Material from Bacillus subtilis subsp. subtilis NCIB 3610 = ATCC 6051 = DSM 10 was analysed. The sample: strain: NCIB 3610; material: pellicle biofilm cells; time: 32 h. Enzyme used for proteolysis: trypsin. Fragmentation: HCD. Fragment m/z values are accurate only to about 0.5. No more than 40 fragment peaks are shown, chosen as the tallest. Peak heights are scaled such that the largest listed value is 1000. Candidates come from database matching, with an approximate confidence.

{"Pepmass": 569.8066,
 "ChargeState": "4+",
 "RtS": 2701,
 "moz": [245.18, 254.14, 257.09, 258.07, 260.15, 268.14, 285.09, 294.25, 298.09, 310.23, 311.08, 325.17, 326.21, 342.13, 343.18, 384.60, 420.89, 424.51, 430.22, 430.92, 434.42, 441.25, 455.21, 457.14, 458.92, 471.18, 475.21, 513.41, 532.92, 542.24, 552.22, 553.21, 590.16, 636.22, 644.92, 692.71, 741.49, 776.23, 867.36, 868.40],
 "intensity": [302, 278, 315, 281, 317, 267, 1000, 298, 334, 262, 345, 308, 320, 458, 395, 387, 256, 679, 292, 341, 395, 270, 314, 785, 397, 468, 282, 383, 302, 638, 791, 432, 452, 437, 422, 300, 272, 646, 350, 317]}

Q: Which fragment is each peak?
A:
285.09  b2
776.23  y6
471.18  b3
590.16  y5
644.92  b11(2+)
257.09  a2 or y2-H2O
532.92  b9(2+)
692.71  b12-H2O(2+) or b12-NH3(2+)
430.22  b11(3+)
475.21  y4
741.49  y13(2+)

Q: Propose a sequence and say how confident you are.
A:
#1 FHWKPVLGVHSLVWDEAQK: confident

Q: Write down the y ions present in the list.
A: y4, y5, y6 and y13.